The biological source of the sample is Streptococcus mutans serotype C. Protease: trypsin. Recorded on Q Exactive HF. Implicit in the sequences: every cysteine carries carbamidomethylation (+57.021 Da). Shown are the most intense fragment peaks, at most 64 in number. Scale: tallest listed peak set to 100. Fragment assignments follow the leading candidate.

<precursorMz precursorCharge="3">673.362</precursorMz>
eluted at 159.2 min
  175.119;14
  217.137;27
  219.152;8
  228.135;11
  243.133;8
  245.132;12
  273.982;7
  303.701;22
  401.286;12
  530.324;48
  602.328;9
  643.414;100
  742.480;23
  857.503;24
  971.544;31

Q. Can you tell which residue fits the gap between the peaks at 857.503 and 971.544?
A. Peak-to-peak difference 114.041; matches asparagine (N), residue mass 114.043.

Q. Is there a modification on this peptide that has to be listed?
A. No, nothing to report.

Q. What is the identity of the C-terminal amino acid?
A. The residue is arginine (R).

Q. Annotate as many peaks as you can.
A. 175.119: y1 +R | 401.286: y3 +LL | 530.324: y4 +E | 643.414: y5 +L | 742.480: y6 +V | 857.503: y7 +D | 971.544: y8 +N | 245.132: b2 +IM | 217.137: a2 | 228.135: int VQ | 243.133: int LE

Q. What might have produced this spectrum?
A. IMVQFVDDVNDVLELLR - 0.99

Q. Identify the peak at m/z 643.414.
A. m/z 643.414 corresponds to y5, i.e. the last 5 residues (LELLR), charge 1+.

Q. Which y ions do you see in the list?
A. y1, y3, y4, y5, y6, y7 and y8.

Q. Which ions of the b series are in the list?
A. b2.